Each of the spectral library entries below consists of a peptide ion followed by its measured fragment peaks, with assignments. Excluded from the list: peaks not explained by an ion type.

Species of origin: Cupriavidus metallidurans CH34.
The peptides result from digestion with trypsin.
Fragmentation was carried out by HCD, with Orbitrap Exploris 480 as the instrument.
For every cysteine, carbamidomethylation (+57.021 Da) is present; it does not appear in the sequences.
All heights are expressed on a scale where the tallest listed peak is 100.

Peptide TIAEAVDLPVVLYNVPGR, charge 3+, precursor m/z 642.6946
[
175.119,19 y1
187.144,100 a2
197.128,24 b2-H2O
215.141,30 b2
272.123,20 int. AEA
296.197,12 int. PVV
312.164,29 y3-NH3
329.193,51 y3
428.263,15 y4
542.304,53 y5
682.345,16 b7-H2O
700.352,28 b7
705.367,91 y6
813.432,21 b8
818.450,55 y7
917.518,45 y8
1016.580,12 y9
1113.637,48 y10
]
Estimated probability: 99%

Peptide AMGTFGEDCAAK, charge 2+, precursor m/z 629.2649
[
131.081,9 int. GT-CO
133.043,3 imm(C(cam))
141.065,3 int. GT-H2O
147.113,12 y1
159.076,11 int. GT
175.090,100 a2
189.069,8 int. MG
200.140,3 y2-H2O
203.085,44 b2
205.098,3 int. FG
218.150,13 y2
221.128,10 int. TF-CO
231.115,5 int. TF-H2O
232.075,3 int. CA
249.123,3 int. TF
260.106,16 b3
272.106,6 int. MGT-H2O
276.065,3 int. DC
288.133,9 int. GTF-H2O
289.187,10 y3
290.115,6 int. MGT
302.100,3 int. GED
303.110,4 int. CAA
306.146,2 int. GTF
333.159,3 a4
334.141,3 int. FGE
343.143,9 b4-H2O
347.100,6 int. DCA
361.152,6 b4
418.138,3 int. DCAA
490.712,3 y9-H2O++
519.221,11 y10-H2O++
564.244,19 y5
693.288,11 y6
750.308,81 y7
897.376,55 y8
998.427,10 y9
1037.432,15 y10-H2O
1055.444,49 y10
]
Estimated probability: 99%